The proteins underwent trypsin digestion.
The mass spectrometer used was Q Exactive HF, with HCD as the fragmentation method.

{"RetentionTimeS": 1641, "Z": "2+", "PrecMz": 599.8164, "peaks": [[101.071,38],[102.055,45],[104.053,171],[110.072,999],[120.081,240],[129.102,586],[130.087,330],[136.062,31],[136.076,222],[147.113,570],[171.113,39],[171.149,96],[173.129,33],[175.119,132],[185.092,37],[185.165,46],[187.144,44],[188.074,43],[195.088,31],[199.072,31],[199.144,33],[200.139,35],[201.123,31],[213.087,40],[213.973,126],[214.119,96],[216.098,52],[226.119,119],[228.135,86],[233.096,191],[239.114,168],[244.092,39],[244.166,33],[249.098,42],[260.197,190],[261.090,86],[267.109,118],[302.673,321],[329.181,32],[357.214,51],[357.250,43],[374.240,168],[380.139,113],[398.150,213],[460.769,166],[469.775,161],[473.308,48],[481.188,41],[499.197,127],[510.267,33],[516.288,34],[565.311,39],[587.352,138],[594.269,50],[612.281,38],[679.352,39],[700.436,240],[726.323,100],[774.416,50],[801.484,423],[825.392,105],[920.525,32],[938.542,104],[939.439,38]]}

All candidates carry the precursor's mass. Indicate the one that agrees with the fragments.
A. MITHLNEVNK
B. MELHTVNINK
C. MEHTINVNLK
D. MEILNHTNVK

C, that is, MEHTINVNLK. Compare the matched b and y ions: 1 for A, 8 for B, 16 for C and 4 for D.

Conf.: confident
Peak identities:
- y1, 147.113
- y2, 260.197
- y3, 374.240
- y4, 473.308
- y5, 587.352
- y6, 700.436
- y7, 801.484
- y8, 938.542
- y8++, 469.775
- b2, 261.090
- b3, 398.150
- b4, 499.197
- b5, 612.281
- b6, 726.323
- b7, 825.392
- b8, 939.439
- y1-H2O, 129.102
- y1-NH3, 130.087
- y3-NH3, 357.214
- y8-H2O, 920.525
- y8-H2O++, 460.769
- b3-H2O, 380.139
- b4-H2O, 481.188
- b5-H2O, 594.269
- a2, 233.096
- int. IN-CO, 200.139
- int. NV, 214.119
- int. IN, 228.135
- int. HT, 239.114
- int. EH-H2O, 249.098
- int. EH, 267.109
- int. TIN, 329.181
- imm(E), 102.055
- imm(M), 104.053
- imm(H), 110.072